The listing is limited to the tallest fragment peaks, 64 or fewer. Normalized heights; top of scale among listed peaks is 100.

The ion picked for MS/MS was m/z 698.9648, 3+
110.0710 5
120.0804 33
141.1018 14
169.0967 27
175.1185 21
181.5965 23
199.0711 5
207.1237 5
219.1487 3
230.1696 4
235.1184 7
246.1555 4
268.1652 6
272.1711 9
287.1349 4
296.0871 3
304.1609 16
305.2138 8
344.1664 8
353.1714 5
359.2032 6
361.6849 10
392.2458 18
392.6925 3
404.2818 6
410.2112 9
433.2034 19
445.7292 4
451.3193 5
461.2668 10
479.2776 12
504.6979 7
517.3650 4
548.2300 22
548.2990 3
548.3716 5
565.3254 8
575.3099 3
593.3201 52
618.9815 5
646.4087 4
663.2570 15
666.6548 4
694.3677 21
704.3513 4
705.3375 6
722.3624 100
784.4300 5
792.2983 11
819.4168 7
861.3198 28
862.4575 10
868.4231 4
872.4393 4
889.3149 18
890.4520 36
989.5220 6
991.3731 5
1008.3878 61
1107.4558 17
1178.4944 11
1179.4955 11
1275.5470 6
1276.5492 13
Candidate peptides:
  [+304.2071]-SSNEPAVFS[+79.9663]EDDEER - 99%
Mods: a TMTpro tag on the N-terminus and phosphorylation on S9
Formula: C77[13C]7H129N20[15N]2O38P
Calculated monoisotopic mass: 2093.8751 Da
Mass error: -1.2 ppm
Measured neutral mass: 2093.873 Da
Peak identities:
- imm. F, 120.0804
- internal PA-28, 141.1018
- internal PA, 169.0967
- y1, 175.1185
- internal PAV, 268.1652
- y2-17, 287.1349
- y2, 304.1609
- intact tag, 305.2138
- b1, 392.2458
- y3, 433.2034
- b2-18, 461.2668
- b2, 479.2776
- y8-98^2, 504.6979
- y4, 548.2300
- a3, 565.3254
- b3-18, 575.3099
- b3, 593.3201
- y5, 663.2570
- a4, 694.3677
- b4-18, 704.3513
- b4-17, 705.3375
- b4, 722.3624
- y6, 792.2983
- b5, 819.4168
- y7-98, 861.3198
- a6, 862.4575
- b6-18, 872.4393
- b6, 890.4520
- b7, 989.5220
- y8-98, 1008.3878
- y9-98, 1107.4558
- y10-98, 1178.4944
- y10-98+i, 1179.4955
- y11-98, 1275.5470

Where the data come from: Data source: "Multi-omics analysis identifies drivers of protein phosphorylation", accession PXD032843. The sample analysed here came from Mus musculus. Experimental condition: strain: Collaborative Cross strains (mixed in multiplex); material: heart; treatment: fasted 6 hours; extract: Fe-NTA phosphopeptide enrichment; multiplexed samples: male and female mice of 58 Collaborative Cross strains plus pooled reference. Digestion protease: trypsin. Fragmentation type: HCD.